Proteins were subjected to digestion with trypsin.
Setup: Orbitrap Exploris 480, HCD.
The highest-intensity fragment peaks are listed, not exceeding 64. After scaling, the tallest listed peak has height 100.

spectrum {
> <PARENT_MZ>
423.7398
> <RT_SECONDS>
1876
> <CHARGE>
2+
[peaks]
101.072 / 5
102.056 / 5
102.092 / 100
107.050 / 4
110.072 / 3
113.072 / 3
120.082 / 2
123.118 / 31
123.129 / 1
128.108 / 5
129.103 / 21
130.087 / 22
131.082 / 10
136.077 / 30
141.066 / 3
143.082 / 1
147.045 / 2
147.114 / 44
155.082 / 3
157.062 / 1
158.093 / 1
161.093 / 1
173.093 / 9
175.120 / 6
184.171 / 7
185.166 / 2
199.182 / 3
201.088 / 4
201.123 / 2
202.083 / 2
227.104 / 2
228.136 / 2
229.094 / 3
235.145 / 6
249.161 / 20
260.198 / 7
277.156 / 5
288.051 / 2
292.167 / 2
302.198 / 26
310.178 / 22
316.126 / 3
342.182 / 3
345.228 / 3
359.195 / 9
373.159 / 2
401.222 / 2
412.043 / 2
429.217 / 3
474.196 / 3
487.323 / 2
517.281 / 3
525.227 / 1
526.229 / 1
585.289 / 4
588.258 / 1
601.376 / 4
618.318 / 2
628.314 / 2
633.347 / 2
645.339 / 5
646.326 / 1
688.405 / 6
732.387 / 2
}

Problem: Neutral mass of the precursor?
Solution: Evaluating 2 × (m/z − 1.00728) gives 845.465 Da.

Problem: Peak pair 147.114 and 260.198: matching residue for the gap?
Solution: The gap equals 113.084 and corresponds to leucine or isoleucine (L/I), which has a residue mass of 113.084.

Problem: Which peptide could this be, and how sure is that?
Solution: {"(+57.02)-TSNNIIK": "probable"}

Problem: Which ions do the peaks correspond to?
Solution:
129.10,y1-H2O
130.09,y1-NH3
131.08,a1
147.11,y1
260.20,y2
474.20,b4
487.32,y4
601.38,y5
688.41,y6

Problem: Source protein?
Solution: Vitellogenin (VG, Q27309), residues 488 to 494; the same sequence is also encoded elsewhere (other genes: 1).

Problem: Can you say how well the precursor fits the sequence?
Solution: That is an error of +5.2 ppm, since the calculated m/z is 423.7376.

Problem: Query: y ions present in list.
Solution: y1, y2, y4, y5 and y6.